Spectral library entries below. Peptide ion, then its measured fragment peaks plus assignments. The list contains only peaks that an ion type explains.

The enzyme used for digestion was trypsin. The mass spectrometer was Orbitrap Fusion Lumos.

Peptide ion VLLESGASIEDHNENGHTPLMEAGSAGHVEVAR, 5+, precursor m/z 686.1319
<peaks>
102.0546 = 0.05 imm. E
104.0527 = 0.05 imm. M
110.0713 = 0.30 imm. H
145.0602 = 0.05 internal-SG
167.0924 = 0.03 internal-GH-CO
173.1281 = 0.05 internal-SI-CO
175.1184 = 0.09 y1
183.1492 = 0.14 internal-PL-CO
185.1647 = 0.86 a2
195.0879 = 0.04 internal-GH
199.1801 = 0.17 internal-LL-CO
201.1231 = 0.04 internal-SI
211.1437 = 0.17 internal-PL
213.1595 = 0.54 b2
215.1387 = 0.30 internal-LE-CO
216.0975 = 0.08 internal-SGA
227.1749 = 0.09 internal-LL
233.0955 = 0.06 internal-ME-CO
243.1337 = 0.24 internal-LE
246.1558 = 0.05 y2
261.0909 = 0.07 internal-ME
303.1309 = 0.05 internal-SGAS
326.2435 = 0.08 b3
330.1667 = 0.04 internal-LES
342.1872 = 0.05 internal-PLM
345.2243 = 0.10 y3
355.7007 = 0.10 y6++
356.2162 = 0.07 internal-LLE
471.2288 = 0.09 internal-PLME
474.2677 = 0.25 y4
491.7586 = 0.11 y10++
542.2643 = 0.04 internal-PLMEA
573.3357 = 0.31 y5
767.4149 = 0.11 y7
812.9052 = 0.08 y16++
838.4561 = 0.24 y8
925.4855 = 0.23 y9
982.5059 = 0.58 y10
1053.5426 = 0.64 y11
1164.5780 = 0.04 y12-H2O
1182.5829 = 0.49 y12
1313.6235 = 0.57 y13
1426.7117 = 0.09 y14
1523.7642 = 1.00 y15
2157.9978 = 0.09 y21-H2O
2739.2627 = 0.13 y26-H2O
2757.2634 = 0.12 y26
2972.3643 = 0.13 y29
</peaks>
Confidence: 99%

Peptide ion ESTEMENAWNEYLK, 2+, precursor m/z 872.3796
<peaks>
102.0549 = 0.38 a1
104.0526 = 0.10 imm. M
129.1021 = 0.19 y1-H2O
130.0861 = 0.26 y1-NH3
136.0756 = 0.19 imm. Y
147.1127 = 0.48 y1
159.0913 = 0.21 imm. W
189.0867 = 0.20 a2
199.0710 = 0.32 b2-H2O
203.1027 = 0.21 internal-TE-CO
213.0865 = 0.27 internal-TE-H2O
217.0818 = 0.13 b2
226.0819 = 0.09 internal-EN-H2O
231.0973 = 0.51 internal-TE
233.0949 = 0.12 internal-EM-CO
242.1859 = 0.05 y2-H2O
243.0797 = 0.09 internal-EM-H2O
244.0925 = 0.29 internal-EN
260.1971 = 0.37 y2
261.0902 = 0.35 internal-EM
297.1188 = 0.11 internal-ENA-H2O
300.1197 = 0.76 b3-H2O
315.1305 = 0.15 internal-ENA
318.1295 = 0.21 b3
344.1268 = 0.08 internal-TEM-H2O
362.1371 = 0.10 internal-TEM
372.1226 = 0.06 internal-EME-H2O
372.1678 = 0.16 internal-NAW
375.1314 = 0.15 internal-MEN
390.1329 = 0.08 internal-EME
407.1555 = 0.39 internal-NEY
423.2588 = 0.60 y3
429.1632 = 0.91 b4-H2O
446.1684 = 0.13 internal-MENA
447.1703 = 0.22 b4
501.2104 = 0.27 internal-ENAW
520.2385 = 0.07 internal-NEYL
534.2905 = 0.16 y4-H2O
552.3027 = 0.42 y4
560.2021 = 0.13 b5-H2O
593.2347 = 0.09 internal-WNEY
649.3204 = 0.14 y5-NH3
666.3453 = 0.86 y5
835.4017 = 0.06 y6-NH3
852.4243 = 1.00 y6
874.3294 = 0.23 b8-H2O
923.4624 = 0.68 y7
1020.4860 = 0.11 y8-NH3
1037.5035 = 0.89 y8
1148.5270 = 0.33 y9-H2O
1166.5457 = 0.84 y9
1280.5598 = 0.11 y10-NH3
1297.5833 = 0.57 y10
1426.6279 = 0.16 y11
</peaks>
Confidence: 99%